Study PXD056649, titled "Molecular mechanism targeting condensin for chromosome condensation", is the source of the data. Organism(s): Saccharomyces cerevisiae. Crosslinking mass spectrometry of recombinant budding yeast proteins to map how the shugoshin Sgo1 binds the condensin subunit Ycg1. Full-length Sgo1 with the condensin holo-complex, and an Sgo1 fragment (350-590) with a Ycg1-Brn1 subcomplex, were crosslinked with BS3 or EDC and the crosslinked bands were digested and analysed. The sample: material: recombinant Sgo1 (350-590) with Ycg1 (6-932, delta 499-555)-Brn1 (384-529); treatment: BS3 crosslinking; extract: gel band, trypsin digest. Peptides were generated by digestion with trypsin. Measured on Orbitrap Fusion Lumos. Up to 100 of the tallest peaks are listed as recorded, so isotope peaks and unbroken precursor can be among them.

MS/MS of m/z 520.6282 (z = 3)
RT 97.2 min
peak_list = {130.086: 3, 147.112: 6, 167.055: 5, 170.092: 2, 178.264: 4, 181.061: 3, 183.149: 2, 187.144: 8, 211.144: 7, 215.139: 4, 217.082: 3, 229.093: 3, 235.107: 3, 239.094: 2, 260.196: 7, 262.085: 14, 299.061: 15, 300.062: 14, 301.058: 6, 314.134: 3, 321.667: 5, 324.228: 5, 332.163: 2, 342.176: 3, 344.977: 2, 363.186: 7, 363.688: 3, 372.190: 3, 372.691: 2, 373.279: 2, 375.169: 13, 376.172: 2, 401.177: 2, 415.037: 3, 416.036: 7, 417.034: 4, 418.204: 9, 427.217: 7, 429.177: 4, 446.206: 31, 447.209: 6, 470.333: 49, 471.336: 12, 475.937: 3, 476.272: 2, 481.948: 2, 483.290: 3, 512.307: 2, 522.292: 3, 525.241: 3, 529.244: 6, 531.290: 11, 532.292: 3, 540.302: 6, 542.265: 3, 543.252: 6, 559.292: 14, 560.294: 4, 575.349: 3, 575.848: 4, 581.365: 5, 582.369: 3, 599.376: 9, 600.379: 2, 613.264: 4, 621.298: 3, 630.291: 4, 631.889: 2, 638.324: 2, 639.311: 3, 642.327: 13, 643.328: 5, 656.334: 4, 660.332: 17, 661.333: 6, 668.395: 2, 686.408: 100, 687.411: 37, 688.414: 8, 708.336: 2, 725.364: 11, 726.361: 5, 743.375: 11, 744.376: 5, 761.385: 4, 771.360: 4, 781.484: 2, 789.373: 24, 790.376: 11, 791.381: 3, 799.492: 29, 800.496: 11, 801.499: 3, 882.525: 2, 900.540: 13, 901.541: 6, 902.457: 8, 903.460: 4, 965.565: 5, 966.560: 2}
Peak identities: 130.09 (y1-NH3) | 147.11 (y1) | 183.15 (PL-CO internal) | 187.14 (y3(2+)) | 211.14 (PL internal) | 215.14 (LT internal) | 217.08 (SE internal) | 260.20 (y2) | 262.09 (b2) | 314.13 (SEP internal) | 324.23 (PLI internal) | 332.16 (M[+15.9949]LA internal) | 373.28 (y3) | 375.17 (b3) | 376.17 (b3 M+1) | 427.22 (LSEP internal) | 429.18 (b4-NH3) | 446.21 (b4) | 447.21 (b4 M+1) | 470.33 (y4) | 471.34 (y4 M+1) | 542.27 (b5-NH3) | 559.29 (b5) | 560.29 (b5 M+1) | 581.37 (y5-H2O) | 582.37 (y5-H2O M+1) | 599.38 (y5) | 600.38 (y5 M+1) | 642.33 (b6-H2O) | 643.33 (b6-H2O M+1) | 660.33 (b6) | 661.33 (b6 M+1) | 668.40 (y6-H2O) | 686.41 (y6) | 687.41 (y6 M+1) | 688.41 (y6 M+2) | 743.38 (b7-H2O) | 744.38 (b7-H2O M+1) | 761.39 (b7) | 781.48 (y7-H2O) | 799.49 (y7) | 800.50 (y7 M+1) | 801.50 (y7 M+2) | 882.53 (y8-H2O) | 900.54 (y8) | 901.54 (y8 M+1)
Possible identities:
* NM[+15.9949]LALTTLSEPLIK, probability 0.99
Modified residues: oxidation on M2
Formula: C69H122N16O22S
Theoretical neutral mass: 1558.8640 Da
Intensity explained: 66%
Bonds covered: 12 of 13
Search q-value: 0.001
Protein: Condensin complex subunit 3 (YCG1, Q06680)
Stretches of unproven order: N1-M2